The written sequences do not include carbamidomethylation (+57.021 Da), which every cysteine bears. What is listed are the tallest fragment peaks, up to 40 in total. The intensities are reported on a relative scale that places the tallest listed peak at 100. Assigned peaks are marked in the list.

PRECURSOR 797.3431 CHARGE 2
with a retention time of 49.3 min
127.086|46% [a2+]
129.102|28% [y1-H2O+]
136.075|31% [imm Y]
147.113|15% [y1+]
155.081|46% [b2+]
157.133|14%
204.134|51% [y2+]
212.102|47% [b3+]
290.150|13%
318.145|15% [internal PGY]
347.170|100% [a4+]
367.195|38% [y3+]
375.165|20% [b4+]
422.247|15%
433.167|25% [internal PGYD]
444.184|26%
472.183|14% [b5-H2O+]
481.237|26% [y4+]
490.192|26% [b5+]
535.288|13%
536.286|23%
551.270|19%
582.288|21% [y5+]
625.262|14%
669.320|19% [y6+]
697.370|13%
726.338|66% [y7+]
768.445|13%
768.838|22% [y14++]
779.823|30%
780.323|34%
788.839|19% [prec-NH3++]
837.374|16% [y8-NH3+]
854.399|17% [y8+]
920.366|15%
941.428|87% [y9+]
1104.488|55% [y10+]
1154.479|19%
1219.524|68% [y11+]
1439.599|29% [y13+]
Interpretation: GPGYDYSQGSTNYGK (99%)
Mods: none
Precursor error: -1.7 ppm
Cleavages seen: 14 of 14
Protein match: Heterogeneous nuclear ribonucleoprotein A/B (HNRNPAB, Q99729)
Organism: Homo sapiens
Order not shown by the fragments: none

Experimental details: Source organism: Homo sapiens. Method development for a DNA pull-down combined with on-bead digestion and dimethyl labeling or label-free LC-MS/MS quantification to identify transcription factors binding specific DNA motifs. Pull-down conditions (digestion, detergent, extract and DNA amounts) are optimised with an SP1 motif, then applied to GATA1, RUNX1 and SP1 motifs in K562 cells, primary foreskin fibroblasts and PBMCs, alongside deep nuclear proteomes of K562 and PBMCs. Conditions of this sample: strain: K562; treatment: none (nuclear proteome); extract: nuclear extract, FASP digest; method: label-free, SAX fractionation; fraction: SAX pH 8. Precursor fragmentation: HCD.